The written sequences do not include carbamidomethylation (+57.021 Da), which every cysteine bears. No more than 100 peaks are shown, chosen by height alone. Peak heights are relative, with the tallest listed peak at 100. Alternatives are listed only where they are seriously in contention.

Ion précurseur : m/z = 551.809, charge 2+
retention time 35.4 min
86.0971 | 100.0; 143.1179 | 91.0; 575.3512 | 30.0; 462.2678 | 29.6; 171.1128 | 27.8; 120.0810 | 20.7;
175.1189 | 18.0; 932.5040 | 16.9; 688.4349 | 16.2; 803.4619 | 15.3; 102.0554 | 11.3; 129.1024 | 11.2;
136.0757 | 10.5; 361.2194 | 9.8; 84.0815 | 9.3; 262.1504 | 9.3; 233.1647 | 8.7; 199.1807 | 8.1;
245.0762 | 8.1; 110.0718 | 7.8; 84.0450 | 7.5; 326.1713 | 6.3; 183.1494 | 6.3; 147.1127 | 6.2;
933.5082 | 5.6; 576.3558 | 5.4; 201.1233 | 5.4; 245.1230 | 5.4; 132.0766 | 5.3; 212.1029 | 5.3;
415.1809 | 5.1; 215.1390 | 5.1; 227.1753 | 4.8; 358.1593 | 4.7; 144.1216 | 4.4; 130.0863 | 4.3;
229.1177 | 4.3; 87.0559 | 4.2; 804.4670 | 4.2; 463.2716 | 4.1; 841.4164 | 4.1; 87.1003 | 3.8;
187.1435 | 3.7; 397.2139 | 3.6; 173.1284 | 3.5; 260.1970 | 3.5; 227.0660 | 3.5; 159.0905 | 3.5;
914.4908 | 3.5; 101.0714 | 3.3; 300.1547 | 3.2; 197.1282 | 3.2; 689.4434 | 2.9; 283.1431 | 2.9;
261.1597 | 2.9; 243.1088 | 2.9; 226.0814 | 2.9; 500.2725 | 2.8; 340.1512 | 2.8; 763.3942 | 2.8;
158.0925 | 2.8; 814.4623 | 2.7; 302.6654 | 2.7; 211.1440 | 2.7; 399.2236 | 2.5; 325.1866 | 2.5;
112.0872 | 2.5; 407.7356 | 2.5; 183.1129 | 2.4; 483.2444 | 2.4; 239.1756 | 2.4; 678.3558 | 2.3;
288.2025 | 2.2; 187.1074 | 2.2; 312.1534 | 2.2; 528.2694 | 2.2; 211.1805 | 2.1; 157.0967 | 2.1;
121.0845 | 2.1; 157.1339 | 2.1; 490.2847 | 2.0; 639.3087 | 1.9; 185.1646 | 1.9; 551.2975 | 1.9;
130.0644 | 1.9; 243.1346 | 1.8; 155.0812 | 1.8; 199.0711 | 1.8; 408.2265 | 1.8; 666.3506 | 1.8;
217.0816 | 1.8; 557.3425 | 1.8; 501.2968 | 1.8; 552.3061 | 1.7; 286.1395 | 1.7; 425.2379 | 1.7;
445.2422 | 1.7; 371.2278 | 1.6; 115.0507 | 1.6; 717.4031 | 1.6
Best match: GIEDLLTVSR (prob. 99%)
Mods: none
Formula: C47H83N13O17
Bond coverage: 8 of 9
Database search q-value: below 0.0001
Protein match: ubiquitinyl hydrolase 1 (EmuJ_000314400, A0A068XTA0)
Location: 183-192
Species: Echinococcus multilocularis
Measured neutral mass: 1101.603 Da
Residues the ladder does not order: G1-I2
What each peak is: imm L/I = 86.0971; a2 = 143.1179; y5 = 575.3512; y4 = 462.2678; b2 = 171.1128; y1 = 175.1189; y8 = 932.5040; y6 = 688.4349; y7 = 803.4619; imm E = 102.0554; y3 = 361.2194; y2 = 262.1504; int LL-CO = 199.1807; int ED = 245.0762; imm E-H2O = 84.0450; y8 13C = 933.5082; y5 13C = 576.3558; int TV = 201.1233; y2-NH3 = 245.1230; b4 = 415.1809; int LT = 215.1390; int LL = 227.1753; int IED = 358.1593; a2 13C = 144.1216; int DL = 229.1177; y7 13C = 804.4670; y4 13C = 463.2716; imm L/I 13C = 87.1003; int LT-CO = 187.1435; int TV-CO = 173.1284; int ED-H2O = 227.0660; y8-H2O = 914.4908; b3 = 300.1547; int LT-H2O = 197.1282; y6 13C = 689.4434; a5 = 500.2725; int IED-H2O = 340.1512; y1-NH3 = 158.0925; imm R-NH3 = 112.0872; int TV-H2O = 183.1129; int VS = 187.1074; b5 = 528.2694; int IE = 243.1346; int ED-CO = 217.0816; y5-H2O = 557.3425; y4-NH3 = 445.2422

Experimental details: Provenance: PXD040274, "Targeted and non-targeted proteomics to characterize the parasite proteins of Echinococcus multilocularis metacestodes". The sample was prepared from Echinococcus multilocularis. Sample details: material: metacestode vesicle tissue; method: nanoLC C18, Q Exactive, data-dependent label-free. Protease for the digest: trypsin. Peptide fragmentation: HCD.